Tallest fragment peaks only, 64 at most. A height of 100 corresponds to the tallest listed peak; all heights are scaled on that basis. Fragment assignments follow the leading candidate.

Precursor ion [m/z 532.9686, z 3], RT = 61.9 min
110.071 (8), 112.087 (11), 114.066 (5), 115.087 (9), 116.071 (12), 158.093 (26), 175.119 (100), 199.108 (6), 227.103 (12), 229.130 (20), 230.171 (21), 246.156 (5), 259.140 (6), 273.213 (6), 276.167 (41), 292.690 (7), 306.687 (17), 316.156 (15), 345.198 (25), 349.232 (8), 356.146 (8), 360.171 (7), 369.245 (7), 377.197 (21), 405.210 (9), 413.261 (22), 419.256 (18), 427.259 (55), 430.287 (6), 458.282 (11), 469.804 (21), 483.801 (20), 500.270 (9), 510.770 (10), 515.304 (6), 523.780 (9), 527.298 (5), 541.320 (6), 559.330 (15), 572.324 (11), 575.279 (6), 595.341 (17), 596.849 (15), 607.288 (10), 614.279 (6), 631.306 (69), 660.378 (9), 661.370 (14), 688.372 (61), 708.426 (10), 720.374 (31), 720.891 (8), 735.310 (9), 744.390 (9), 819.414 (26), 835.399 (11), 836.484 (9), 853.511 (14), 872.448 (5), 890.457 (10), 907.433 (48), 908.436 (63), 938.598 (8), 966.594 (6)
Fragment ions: [(112.087, "imm. R-NH3"), (158.093, "y1-NH3"), (175.119, "y1"), (199.108, "int(PE-CO)"), (227.103, "int(PE)"), (230.171, "cleaved tag"), (259.140, "y2-NH3"), (276.167, "y2"), (306.687, "b3 2+"), (316.156, "y5 2+"), (356.146, "int(PEE)"), (405.210, "y3"), (427.259, "b5 2+"), (483.801, "b6 2+"), (527.298, "parent-NH3 3+"), (595.341, "b3-NH3"), (596.849, "b8 2+"), (614.279, "y5-NH3"), (631.306, "y5"), (661.370, "b9 2+"), (708.426, "b4-NH3"), (744.390, "y6"), (836.484, "b5-NH3"), (853.511, "b5"), (872.448, "y7"), (938.598, "a6"), (966.594, "b6")]
Best match: (+229.16)-RPEIQIPEETR
Match confidence: near certain
Alternatives: none found
Calculated mass: 1595.8834 Da | Explained intensity: 48% | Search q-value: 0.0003 | Protein: Quinolinate synthase (nadA, Q9L790) | Protein's organism: Synechococcus elongatus | Precursor neutral mass: 1595.884 Da | Order taken from the database: R1-E3, P7-E8
Probable second peptide in the scan: (+229.16)-DLTEMAR (2+), giving y2 246.156, y3 377.197, b2 458.282, b3 559.330, y5 607.288, b4 688.372, y6 720.374, b5 819.414, b6 890.457

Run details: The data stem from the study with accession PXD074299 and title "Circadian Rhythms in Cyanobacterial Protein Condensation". The sample was sourced from Synechococcus elongatus PCC 7942 = FACHB-805. Experimental condition: strain: PCC 7942; time: dawn; extract: insoluble pellet fraction. The digestion used trypsin. Instrument: Orbitrap Fusion Lumos, HCD.